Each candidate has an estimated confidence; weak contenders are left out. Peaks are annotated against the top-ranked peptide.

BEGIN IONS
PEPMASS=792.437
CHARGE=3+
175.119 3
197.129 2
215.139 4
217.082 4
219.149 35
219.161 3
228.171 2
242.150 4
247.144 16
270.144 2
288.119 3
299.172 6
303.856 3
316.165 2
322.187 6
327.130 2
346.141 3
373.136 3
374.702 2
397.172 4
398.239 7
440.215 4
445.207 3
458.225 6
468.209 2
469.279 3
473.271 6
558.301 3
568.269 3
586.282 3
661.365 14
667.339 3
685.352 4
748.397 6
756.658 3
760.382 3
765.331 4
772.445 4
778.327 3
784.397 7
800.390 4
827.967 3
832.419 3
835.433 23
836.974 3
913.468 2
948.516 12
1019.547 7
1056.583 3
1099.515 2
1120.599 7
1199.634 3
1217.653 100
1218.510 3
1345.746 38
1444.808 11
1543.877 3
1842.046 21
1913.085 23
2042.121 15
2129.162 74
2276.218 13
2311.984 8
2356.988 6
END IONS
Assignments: 175.119 is y1, 322.187 is y2, 661.365 is y5, 748.397 is y6, 374.702 is y6(2+), 835.433 is y7, 948.516 is y8, 1019.547 is y9, 1120.599 is y10, 1217.653 is y11, 1345.746 is y12, 1444.808 is y13, 1543.877 is y14, 772.445 is y14(2+), 1842.046 is y17, 1913.085 is y18, 2042.121 is y19, 2129.162 is y20, 2276.218 is y21, 247.144 is b2, 832.419 is b8, 1199.634 is y11-18, 827.967 is y15-17(2+), 316.165 is b3-18, 445.207 is b4-18, 913.468 is b9-18, 219.149 is a2, 217.082 is int. SE, 228.171 is int. VK, 242.150 is int. LQ, 270.144 is int. PTA, 288.119 is int. SEA, 299.172 is int. GLQ, 398.239 is int. GLQV
ID: VFSEAGLQVVKPTAISSPLEFR (0.99)
Mods: none
Chemical formula: C109H175N27O32
Matched intensity: 82%
Backbone bonds with an ion: 17 of 21
Protein match: Uncharacterized protein (NVIE_005910, A0A060HGU1)
Residues: 891-912
Species: Nitrososphaera viennensis
Order not shown by the fragments: G6-Q8, P18-E20

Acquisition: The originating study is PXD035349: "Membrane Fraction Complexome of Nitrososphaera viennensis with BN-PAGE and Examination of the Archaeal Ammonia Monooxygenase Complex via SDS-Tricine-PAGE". The sample is from Nitrososphaera viennensis EN76. Sample details: strain: EN76; material: membrane fraction; medium: freshwater medium with ammonium chloride and pyruvate; setting: continuous bioreactor culture; extract: n-dodecyl-beta-D-maltoside solubilised membrane proteins, gel bands. The digesting enzyme was trypsin. The data come from Q Exactive HF. Peaks come from MaxQuant's processed lists, in which most multiply charged fragments are given as 1+.